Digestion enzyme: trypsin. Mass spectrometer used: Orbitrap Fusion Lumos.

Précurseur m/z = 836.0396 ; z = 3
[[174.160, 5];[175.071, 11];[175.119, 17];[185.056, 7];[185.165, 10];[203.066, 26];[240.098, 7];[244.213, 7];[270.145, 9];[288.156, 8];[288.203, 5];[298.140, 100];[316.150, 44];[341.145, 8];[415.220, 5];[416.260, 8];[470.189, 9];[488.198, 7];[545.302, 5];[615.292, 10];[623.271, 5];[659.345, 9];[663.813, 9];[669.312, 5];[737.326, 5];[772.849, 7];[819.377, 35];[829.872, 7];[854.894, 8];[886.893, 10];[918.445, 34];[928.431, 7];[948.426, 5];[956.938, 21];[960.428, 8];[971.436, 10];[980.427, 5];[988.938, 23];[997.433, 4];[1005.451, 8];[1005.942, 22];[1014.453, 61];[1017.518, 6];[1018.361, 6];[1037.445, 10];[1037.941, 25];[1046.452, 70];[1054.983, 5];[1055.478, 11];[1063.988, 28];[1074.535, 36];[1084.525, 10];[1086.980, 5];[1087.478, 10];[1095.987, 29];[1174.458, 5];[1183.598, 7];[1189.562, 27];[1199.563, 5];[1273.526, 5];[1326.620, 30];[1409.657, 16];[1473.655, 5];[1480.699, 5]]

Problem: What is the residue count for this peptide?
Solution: The peptide is 22 residues long.

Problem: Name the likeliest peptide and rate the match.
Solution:
* DSIVN(+0.98)GFNNAM(+15.99)HDGVVC(+57.02)NEQIR: 0.99

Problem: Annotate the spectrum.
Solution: 175.071 a2 | 175.119 y1 | 185.056 b2-H2O | 203.066 b2 | 288.156 a3 | 288.203 y2 | 298.140 b3-H2O | 316.150 b3 | 415.220 b4 | 416.260 y3 | 545.302 y4 | 659.345 y5 | 663.813 y11++ | 737.326 y12++ | 772.849 y13++ | 819.377 y6 | 829.872 y14++ | 854.894 y15-CH4SO++ | 886.893 y15++ | 918.445 y7 | 928.431 y16-CH4SO++ | 956.938 y17-CH4SO++ | 960.428 y16++ | 980.427 y17-NH3++ | 988.938 y17++ | 1014.453 y18-CH4SO++ | 1017.518 y8 | 1037.445 y18-H2O++ | 1037.941 y18-NH3++ | 1046.452 y18++ | 1063.988 y19-CH4SO++ | 1074.535 y9 | 1086.980 y19-H2O++ | 1087.478 y19-NH3++ | 1095.987 y19++ | 1189.562 y10 | 1326.620 y11 | 1409.657 y12-CH4SO | 1473.655 y12 | 1480.699 y13-CH4SO